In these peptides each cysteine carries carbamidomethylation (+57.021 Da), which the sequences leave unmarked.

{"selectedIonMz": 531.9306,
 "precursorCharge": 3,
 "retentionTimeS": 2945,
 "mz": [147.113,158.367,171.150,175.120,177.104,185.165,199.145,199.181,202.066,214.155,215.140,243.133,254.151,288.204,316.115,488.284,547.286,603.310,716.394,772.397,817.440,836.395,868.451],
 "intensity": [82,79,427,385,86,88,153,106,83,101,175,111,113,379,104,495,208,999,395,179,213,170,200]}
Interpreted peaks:
- y1 +R, 175.120
- y2 +I, 288.204
- y4 +AE, 488.284
- y5 +D, 603.310
- y6 +L, 716.394
- y7 +T, 817.440
- b2 +VV, 199.145
- a2, 171.150
- int TL, 215.140
- int EI, 243.133
- int DAE, 316.115
Putative peptide: VVESM[+15.9949]QSTLDAEIR, 0.99
Modified residues: oxidation on M5
Chemical formula: C65H112N18O26S
Precursor error: -1.0 ppm
Share of listed intensity explained: 72%
Backbone bonds with an ion: 7 of 13
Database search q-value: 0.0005
Neutral mass: 1592.770 Da
Order not fixed by the main ion series: E3-S7, A11-E12

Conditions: Species of origin: Mus musculus. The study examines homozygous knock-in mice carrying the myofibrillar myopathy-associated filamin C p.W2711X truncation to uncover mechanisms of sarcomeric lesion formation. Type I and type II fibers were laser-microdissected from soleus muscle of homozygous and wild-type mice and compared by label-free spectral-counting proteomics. Experimental condition: material: soleus muscle fiber sarcoplasm, laser-microdissected; extract: tryptic digest. Proteins were subjected to digestion with trypsin. MS/MS acquired on Q Exactive.